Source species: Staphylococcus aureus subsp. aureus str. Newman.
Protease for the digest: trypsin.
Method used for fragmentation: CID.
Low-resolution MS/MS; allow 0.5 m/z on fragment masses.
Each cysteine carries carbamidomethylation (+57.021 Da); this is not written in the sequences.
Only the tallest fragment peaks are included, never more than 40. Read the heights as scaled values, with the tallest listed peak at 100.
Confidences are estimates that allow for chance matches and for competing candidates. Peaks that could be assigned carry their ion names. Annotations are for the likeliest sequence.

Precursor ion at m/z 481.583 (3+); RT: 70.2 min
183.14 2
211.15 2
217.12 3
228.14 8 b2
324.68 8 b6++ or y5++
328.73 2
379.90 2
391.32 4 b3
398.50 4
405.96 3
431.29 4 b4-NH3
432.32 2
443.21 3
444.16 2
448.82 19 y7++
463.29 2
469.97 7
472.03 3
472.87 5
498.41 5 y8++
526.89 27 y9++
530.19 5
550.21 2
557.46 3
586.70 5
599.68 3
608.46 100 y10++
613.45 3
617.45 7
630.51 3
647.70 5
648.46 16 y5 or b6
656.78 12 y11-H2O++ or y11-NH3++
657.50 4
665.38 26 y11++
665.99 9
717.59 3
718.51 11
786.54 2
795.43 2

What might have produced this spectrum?
* LNYGVTFPMHQK(+8.01) (confidence 0.99)

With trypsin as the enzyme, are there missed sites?
No, none.